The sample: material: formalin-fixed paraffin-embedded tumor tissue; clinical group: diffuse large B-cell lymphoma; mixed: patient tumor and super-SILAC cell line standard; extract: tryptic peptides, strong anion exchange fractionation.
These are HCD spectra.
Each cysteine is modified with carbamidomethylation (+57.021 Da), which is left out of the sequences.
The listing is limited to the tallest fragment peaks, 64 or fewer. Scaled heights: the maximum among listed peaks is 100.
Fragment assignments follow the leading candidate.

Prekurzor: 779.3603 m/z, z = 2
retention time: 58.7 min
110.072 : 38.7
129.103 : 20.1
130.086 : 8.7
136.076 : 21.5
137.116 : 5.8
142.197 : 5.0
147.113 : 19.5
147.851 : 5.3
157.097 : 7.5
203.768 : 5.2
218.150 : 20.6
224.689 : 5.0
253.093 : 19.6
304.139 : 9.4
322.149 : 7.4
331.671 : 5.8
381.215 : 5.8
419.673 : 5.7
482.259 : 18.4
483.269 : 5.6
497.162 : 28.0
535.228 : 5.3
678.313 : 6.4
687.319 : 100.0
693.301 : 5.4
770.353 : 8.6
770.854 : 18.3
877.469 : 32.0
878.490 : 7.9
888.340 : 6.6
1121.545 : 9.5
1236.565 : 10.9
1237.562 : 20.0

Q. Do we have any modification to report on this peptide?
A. Modifications to report: none.

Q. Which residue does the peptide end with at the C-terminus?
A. K = lysine.

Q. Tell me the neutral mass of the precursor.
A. Computed: 1556.706 Da. Method: (m/z − 1.00728) × 2.

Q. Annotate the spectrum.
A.
110.072 imm(H)
129.103 y1-H2O
130.086 y1-NH3
136.076 imm(Y)
147.113 y1
157.097 a2
218.150 y2
253.093 int. HD
304.139 b3-H2O
322.149 b3
381.215 y3
482.259 y4
497.162 int. HDED
678.313 y12-H2O^2
687.319 y12^2
770.353 precursor-H2O^2
770.854 precursor-NH3^2
877.469 y8
888.340 b8-H2O
1121.545 y10
1236.565 y11

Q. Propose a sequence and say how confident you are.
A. SPHDEDPQAVTYAK
Certainty: secure, 99%
Not ruled out: none found

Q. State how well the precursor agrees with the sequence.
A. Against the calculated m/z of 779.3626, the error is -3.0 ppm.

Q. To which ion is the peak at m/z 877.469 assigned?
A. Assignment for m/z 877.469: y8, i.e. the last 8 residues (PQAVTYAK), charge 1+.